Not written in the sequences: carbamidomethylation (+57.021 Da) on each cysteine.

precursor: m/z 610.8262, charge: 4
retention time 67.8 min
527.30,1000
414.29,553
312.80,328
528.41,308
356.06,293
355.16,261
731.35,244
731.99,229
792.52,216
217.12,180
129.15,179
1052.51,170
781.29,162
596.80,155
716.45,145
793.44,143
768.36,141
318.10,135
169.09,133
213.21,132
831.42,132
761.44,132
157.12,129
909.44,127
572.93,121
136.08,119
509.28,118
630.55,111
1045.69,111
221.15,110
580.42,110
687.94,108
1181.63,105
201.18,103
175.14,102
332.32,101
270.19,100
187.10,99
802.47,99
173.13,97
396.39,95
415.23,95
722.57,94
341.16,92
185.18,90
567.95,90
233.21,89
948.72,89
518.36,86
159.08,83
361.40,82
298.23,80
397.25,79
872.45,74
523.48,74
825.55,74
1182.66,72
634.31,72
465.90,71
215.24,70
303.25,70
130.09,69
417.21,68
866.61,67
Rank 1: RAADLPPAVGVLVEYQAGDADKGK
Assignment confidence: 0.99
PTMs: none | Calculated mass: 2439.2758 Da | Share of listed intensity explained: 44% | Precursor neutral mass: 2439.276 Da
Fragment matches:
527.30,1000 "b5"
414.29,553 "b4"
312.80,328 "b6++"
528.41,308 "b5 M+1"
356.06,293 "unknown"
355.16,261 "unknown"
731.35,244 "unknown"
731.99,229 "unknown"
792.52,216 "b8"
217.12,180 "unknown"
129.15,179 "a1 or y1-H2O"
1052.51,170 "y10"
781.29,162 "unknown"
596.80,155 "unknown"
716.45,145 "unknown"
793.44,143 "b8 M+1"
768.36,141 "unknown"
318.10,135 "unknown"
169.09,133 "unknown"
213.21,132 "unknown"
831.42,132 "unknown"
761.44,132 "y8"
157.12,129 "unknown"
909.44,127 "unknown"
572.93,121 "unknown"
136.08,119 "Y immonium"
509.28,118 "b5-H2O"
630.55,111 "b13++"
1045.69,111 "unknown"
221.15,110 "unknown"
580.42,110 "unknown"
687.94,108 "unknown"
1181.63,105 "y11"
201.18,103 "unknown"
175.14,102 "unknown"
332.32,101 "y3"
270.19,100 "unknown"
187.10,99 "unknown"
802.47,99 "unknown"
173.13,97 "unknown"
396.39,95 "unknown"
415.23,95 "b4 M+1"
722.57,94 "unknown"
341.16,92 "unknown"
185.18,90 "unknown"
567.95,90 "unknown"
233.21,89 "unknown"
948.72,89 "b10 or y19-H2O++"
518.36,86 "y5"
159.08,83 "unknown"
361.40,82 "b7++"
298.23,80 "unknown"
397.25,79 "unknown"
872.45,74 "y9-NH3"
523.48,74 "unknown"
825.55,74 "unknown"
1182.66,72 "y11 M+1"
634.31,72 "unknown"
465.90,71 "unknown"
215.24,70 "unknown"
303.25,70 "unknown"
130.09,69 "unknown"
417.21,68 "unknown"
866.61,67 "unknown"

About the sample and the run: Taxonomy: Mycolicibacterium smegmatis. The sample: material: whole cells; medium: Middlebrook 7H9; time: mid-exponential phase (OD600 0.8); genotype: wild type. Proteins were subjected to digestion with trypsin. Data acquired on Orbitrap Fusion. Expect fragment mass errors of up to 0.5 m/z.